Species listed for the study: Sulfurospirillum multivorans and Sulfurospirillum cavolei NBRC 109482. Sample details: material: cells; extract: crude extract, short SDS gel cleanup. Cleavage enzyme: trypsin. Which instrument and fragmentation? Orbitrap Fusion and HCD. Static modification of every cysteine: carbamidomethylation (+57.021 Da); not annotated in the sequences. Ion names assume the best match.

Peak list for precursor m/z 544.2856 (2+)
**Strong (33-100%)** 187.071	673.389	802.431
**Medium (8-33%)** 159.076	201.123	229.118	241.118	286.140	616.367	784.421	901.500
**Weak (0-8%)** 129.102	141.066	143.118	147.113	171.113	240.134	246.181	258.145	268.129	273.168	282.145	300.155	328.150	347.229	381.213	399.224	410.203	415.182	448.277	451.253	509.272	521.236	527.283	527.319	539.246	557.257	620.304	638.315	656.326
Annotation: 147.113 [y1], 246.181 [y2], 347.229 [y3], 448.277 [y4], 273.168 [y5^2], 616.367 [y6], 673.389 [y7], 802.431 [y8], 901.500 [y9], 451.253 [y9^2], 187.071 [b2], 286.140 [b3], 415.182 [b4], 129.102 [y1-18], 527.319 [y5-18], 784.421 [y8-18], 268.129 [b3-18], 159.076 [a2], 258.145 [a3], 143.118 [int. AV-28], 171.113 [int. AV], 201.123 [int. TV], 229.118 [int. VE], 282.145 [int. AVE-18], 300.155 [int. AVE], 399.224 [int. PTTV]
Interpretation: DAVEGAPTTVK
How sure: 0.99
Formula: C46H78N12O18
Precursor mass error: +0.9 ppm
Bonds covered: 9 of 10
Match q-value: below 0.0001
Measured neutral mass: 1086.557 Da
Stretches of unproven order: D1-A2